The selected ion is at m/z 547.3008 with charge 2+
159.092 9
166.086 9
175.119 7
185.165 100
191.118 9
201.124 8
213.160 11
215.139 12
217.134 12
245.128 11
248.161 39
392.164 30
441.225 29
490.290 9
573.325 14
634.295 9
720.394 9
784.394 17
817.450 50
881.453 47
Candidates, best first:
1) LVPFM[+15.9949]LETK [98%]
Formula: C51H84N10O14S
Precursor mass error: -1.7 ppm
Explained intensity: 88%
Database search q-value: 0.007
From protein: DJ-1/PfpI domain-containing protein (THAPS_6979, B5YN08)
Precursor neutral mass: 1092.587 Da
Stretches of unproven order: L1-V2, F4-M5, L6-E7, T8-K9
Peak assignments:
- a2, 185.165
- b2, 213.160
- int. PF-CO, 217.134
- int. PF, 245.128
- y2, 248.161
- int. PFM[+15.9949], 392.164
- y7++, 441.225
- y4, 490.290
- y5-CH4SO, 573.325
- int. PFM[+15.9949]LE, 634.295
- y6-CH4SO, 720.394
- y6, 784.394
- y7-CH4SO, 817.450
- y7, 881.453

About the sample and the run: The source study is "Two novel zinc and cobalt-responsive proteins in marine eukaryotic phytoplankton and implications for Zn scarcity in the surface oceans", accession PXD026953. Log-phase biomass pooled from duplicate cultures; SDS/HEPES lysis, DTT/iodoacetamide, magnetic bead (SP3-like) cleanup, overnight trypsin digestion; reverse-phase LC-MS/MS on a Q Exactive, technical triplicate injections, spectral counting. Experimental condition: organism: Thalassiosira pseudonana; strain: CCMP1335; material: whole cells; treatment: cobalt added (no zinc); time: log phase; medium: EDTA-buffered trace metal seawater medium. Proteins were proteolysed with trypsin. Source instrument: Q Exactive.